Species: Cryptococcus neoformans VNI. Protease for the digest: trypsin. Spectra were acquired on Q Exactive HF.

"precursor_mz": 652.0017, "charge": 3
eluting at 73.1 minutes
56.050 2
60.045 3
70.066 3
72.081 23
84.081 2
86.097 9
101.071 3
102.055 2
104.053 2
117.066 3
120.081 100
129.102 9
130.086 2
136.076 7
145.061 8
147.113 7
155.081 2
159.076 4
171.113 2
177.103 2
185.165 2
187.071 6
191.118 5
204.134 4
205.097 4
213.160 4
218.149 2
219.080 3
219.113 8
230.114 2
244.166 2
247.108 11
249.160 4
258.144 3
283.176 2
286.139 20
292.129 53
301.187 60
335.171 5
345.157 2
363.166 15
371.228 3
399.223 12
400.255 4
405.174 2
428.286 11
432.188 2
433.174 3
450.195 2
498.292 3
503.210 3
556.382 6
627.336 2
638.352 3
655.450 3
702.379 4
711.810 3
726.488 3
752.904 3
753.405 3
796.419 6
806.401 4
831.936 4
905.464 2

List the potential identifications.
#1 SGFASTQDAYEAAVKPLAK (0.99)

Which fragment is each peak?
147.113 [y1], 218.149 [y2], 428.286 [y4], 556.382 [y5], 655.450 [y6], 726.488 [y7], 638.352 [y12++], 702.379 [y13++], 752.904 [y14++], 796.419 [y15++], 831.936 [y16++], 905.464 [y17++], 145.061 [b2], 292.129 [b3], 363.166 [b4], 450.195 [b5], 129.102 [y1-H2O], 130.086 [y1-NH3], 345.157 [b4-H2O], 432.188 [b5-H2O], 60.045 [a1], 117.066 [a2], 335.171 [a4], 159.076 [int(AS)], 171.113 [int(AV)], 177.103 [int(GF-CO)], 187.071 [int(DA)], 191.118 [int(FA-CO)], 205.097 [int(GF)], 219.113 [int(FA)], 230.114 [int(TQ)], 70.066 [imm. P], 72.081 [imm. V], 84.081 [imm. K-NH3], 86.097 [imm. L/I], 101.071 [imm. Q], 102.055 [imm. E], 120.081 [imm. F], 136.076 [imm. Y], 753.405 [y14++ isotope]

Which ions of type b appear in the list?
b2, b3, b4 and b5.